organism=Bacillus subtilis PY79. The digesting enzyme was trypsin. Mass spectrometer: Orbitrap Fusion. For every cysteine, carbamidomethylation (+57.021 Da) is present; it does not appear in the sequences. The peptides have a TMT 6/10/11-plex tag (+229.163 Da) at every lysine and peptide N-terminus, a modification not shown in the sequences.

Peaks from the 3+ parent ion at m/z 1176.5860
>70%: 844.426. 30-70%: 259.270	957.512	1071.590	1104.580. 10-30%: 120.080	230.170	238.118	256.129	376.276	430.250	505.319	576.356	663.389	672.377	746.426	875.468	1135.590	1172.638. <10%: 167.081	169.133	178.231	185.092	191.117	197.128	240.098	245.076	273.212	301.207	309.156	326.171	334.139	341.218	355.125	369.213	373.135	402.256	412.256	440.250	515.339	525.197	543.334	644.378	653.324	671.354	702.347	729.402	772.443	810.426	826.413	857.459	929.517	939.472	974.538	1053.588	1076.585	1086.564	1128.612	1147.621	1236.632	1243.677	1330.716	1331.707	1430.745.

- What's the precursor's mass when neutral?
  3526.736 Da, calculated as (m/z − 1.00728) × 3.

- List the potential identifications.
  AELEGDIFAPSAIAFDEQSATPVEM(ox)SAEK
Conf.: 99%

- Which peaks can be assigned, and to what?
  376.276 = y1, 505.319 = y2, 576.356 = y3, 663.389 = y4, 810.426 = y5, 939.472 = y6, 1135.590 = y8, 1236.632 = y9, 826.413 = y13^2+, 301.207 = b1, 430.250 = b2, 543.334 = b3, 672.377 = b4, 729.402 = b5, 844.426 = b6, 957.512 = b7, 1104.580 = b8, 1430.745 = b12, 746.426 = y5-CH4SO, 875.468 = y6-CH4SO, 974.538 = y7-CH4SO, 1071.590 = y8-CH4SO, 1172.638 = y9-CH4SO, 1243.677 = y10-CH4SO, 1330.716 = y11-CH4SO, 1086.564 = b8-H2O, 273.212 = a1, 402.256 = a2, 515.339 = a3, 929.517 = a7, 1076.585 = a8, 167.081 = internal PS-H2O, 169.133 = internal PV-CO, 185.092 = internal PS, 197.128 = internal PV, 238.118 = internal APS-H2O, 245.076 = internal DE, 256.129 = internal APS, 326.171 = internal PVE, 334.139 = internal AFD, 355.125 = internal DEQ-H2O, 369.213 = internal PSAI, 373.135 = internal DEQ, 440.250 = internal PSAIA, 120.080 = immonium F, 230.170 = whole tag